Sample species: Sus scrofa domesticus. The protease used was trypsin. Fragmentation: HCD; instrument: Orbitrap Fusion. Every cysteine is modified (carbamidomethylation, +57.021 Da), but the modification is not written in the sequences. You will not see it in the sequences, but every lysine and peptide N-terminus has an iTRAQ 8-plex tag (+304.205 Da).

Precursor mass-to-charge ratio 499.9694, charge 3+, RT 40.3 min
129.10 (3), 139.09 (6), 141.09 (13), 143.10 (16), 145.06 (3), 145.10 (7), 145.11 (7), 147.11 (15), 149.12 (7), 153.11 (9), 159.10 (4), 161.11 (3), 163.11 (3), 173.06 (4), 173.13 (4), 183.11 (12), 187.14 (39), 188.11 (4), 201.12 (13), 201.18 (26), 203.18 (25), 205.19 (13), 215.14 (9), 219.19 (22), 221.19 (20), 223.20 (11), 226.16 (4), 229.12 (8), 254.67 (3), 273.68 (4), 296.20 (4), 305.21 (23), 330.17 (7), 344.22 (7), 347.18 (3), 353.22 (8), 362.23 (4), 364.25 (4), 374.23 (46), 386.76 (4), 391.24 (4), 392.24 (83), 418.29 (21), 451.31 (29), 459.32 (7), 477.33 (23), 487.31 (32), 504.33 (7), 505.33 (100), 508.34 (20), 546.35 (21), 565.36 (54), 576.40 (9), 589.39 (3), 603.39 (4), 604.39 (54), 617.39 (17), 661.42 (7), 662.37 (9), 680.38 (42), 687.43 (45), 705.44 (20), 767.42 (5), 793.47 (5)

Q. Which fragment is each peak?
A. 505.33 b2, 392.24 b1, 565.36 y3, 604.39 b3, 687.43 b4-H2O, 680.38 y4, 487.31 b2-H2O, 451.31 y1, 477.33 a2, 305.21 whole tag, 705.44 b4, 508.34 y2, 201.12 int(VT), 183.11 int(VT-H2O), 576.40 a3, 662.37 y4-H2O, 229.12 int(LD), 330.17 int(TLD), 793.47 y5, 173.13 int(VT-CO), 173.06 int(DG), 226.16 y1 2+, 364.25 a1, 145.06 int(DG-CO), 254.67 y2 2+

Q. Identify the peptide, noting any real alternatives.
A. SIVTLDGGK - firm

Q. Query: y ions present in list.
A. y1, y2, y3, y4 and y5.

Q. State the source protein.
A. Fatty acid-binding protein, heart (FABP3, O02772), residues 83 to 91 (other genes whose proteins hold it: 9).